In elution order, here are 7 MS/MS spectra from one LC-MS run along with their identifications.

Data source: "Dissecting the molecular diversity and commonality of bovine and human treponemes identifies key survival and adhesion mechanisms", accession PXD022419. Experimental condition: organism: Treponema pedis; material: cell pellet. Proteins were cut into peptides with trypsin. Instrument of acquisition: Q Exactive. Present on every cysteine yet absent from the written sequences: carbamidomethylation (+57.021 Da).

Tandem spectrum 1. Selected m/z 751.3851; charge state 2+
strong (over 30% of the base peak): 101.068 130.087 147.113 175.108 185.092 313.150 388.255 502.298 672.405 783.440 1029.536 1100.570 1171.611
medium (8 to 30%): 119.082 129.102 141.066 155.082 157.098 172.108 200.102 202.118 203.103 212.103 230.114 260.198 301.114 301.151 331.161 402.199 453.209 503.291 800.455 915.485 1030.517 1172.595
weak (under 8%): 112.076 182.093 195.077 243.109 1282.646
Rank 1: TTQAANDQGLNGALK (0.99)
Assigned peaks: y11 (1100.570); y1-NH3 (130.087); y7 (672.405); b2-H2O (185.092); y5 (502.298); y12 (1171.611); y10 (1029.536); y4 (388.255); b3-H2O (313.150); y8-NH3 (783.440); a2 (175.108); y1 (147.113); QA internal (200.102); b3 (331.161); y2 (260.198); b4 (402.199); TQ internal (230.114); y1-H2O (129.102); y9 (915.485); b2 (203.103); QA-CO internal (172.108); TQA internal (301.151); AND internal (301.114); TQ-CO internal (202.118); TQ-H2O internal (212.103); NGA internal (243.109); y13-NH3 (1282.646)

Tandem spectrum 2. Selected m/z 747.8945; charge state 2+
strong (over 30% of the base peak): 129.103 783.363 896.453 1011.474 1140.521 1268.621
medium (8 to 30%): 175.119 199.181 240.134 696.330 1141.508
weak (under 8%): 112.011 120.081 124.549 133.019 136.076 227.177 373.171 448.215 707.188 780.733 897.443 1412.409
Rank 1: LIKEDLSTFGSER (0.99)
Assigned peaks: y11 (1268.621); y9 (1011.474); y10 (1140.521); y7 (783.363); y8 (896.453); a2 (199.181); y1 (175.119); y6 (696.330); y4 (448.215); immonium F (120.081); KED internal (373.171); b2 (227.177)

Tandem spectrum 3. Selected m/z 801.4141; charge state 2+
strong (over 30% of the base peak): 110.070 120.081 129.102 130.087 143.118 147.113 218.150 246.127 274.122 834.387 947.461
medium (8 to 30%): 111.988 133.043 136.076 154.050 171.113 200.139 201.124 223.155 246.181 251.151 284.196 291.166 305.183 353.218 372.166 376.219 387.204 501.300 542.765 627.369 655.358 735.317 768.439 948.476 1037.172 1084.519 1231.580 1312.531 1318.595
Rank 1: GLLSFHIVDDEASAK (0.99)
Assigned peaks: immonium H (110.070); y1 (147.113); y1-H2O (129.102); y8 (834.387); y1-NH3 (130.087); a2 (143.118); y2 (218.150); immonium F (120.081); y9 (947.461); SFH internal (372.166); b2 (171.113); y3 (305.183); b6 (655.358); y10 (1084.519); y7 (735.317); HI-CO internal (223.155); y11 (1231.580); y4 (376.219); HI internal (251.151); b3 (284.196); y10^2 (542.765); b7 (768.439); b4-H2O (353.218); y2-NH3 (201.124); y2-H2O (200.139)

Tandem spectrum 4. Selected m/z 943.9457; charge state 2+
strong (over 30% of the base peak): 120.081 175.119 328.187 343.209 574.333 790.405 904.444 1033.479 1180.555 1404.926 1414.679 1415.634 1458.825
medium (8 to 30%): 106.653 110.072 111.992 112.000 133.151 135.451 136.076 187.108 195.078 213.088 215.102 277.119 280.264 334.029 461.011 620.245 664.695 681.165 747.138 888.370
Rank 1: ETLESFFENTDLQASR (0.90)
Assigned peaks: y10 (1180.555); y9 (1033.479); immonium F (120.081); y1 (175.119); y8 (904.444); y5 (574.333); y12 (1414.679); y7 (790.405); b2-H2O (213.088); FE internal (277.119)

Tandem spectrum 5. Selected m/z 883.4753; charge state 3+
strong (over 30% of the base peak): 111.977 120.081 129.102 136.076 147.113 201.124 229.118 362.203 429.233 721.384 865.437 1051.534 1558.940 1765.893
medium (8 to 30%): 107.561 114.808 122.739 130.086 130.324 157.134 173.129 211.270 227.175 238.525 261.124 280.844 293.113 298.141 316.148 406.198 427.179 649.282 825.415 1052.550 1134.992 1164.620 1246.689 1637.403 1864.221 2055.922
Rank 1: IDIDTVLLVSDGDKISVGSPYVSGAK (0.90)
Assigned peaks: a2 (201.124); y1-H2O (129.102); y11 (1051.534); b2 (229.118); y9 (865.437); immonium Y (136.076); y18 (1765.893); IDTV internal (429.233); y4 (362.203); y1 (147.113); y7 (721.384); y12 (1164.620); DTV-H2O internal (298.141); DTV internal (316.148); y1-NH3 (130.086); LL internal (227.175); PY internal (261.124)

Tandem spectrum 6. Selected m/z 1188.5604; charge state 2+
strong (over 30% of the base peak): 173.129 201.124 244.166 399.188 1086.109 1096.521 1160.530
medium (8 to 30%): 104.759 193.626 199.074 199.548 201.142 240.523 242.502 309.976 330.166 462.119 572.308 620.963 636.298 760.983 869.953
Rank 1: SIESLLDGTNWPTYYSASM[+15.9949]PK (0.90)
Assigned peaks: a2 (173.129); b2 (201.124); y10 (1160.530); b4-H2O (399.188); y2 (244.166); b3 (330.166); y6-CH4SO (572.308); y6 (636.298)

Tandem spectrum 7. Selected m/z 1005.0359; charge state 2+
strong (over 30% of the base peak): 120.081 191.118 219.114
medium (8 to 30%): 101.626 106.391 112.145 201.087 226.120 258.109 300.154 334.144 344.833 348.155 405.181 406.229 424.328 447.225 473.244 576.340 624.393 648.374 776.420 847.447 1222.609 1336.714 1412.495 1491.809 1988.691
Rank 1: FAEGIGVLDLFAEAGLASTK (0.90)
Assigned peaks: immonium F (120.081); b2 (219.114); a2 (191.118); AE internal (201.087); y12 (1222.609); y9 (847.447); y8 (776.420); y15 (1491.809); EGI internal (300.154); b4 (405.181); AEG internal (258.109); y6 (576.340); DLFA internal (447.225); y4 (406.229); b3 (348.155)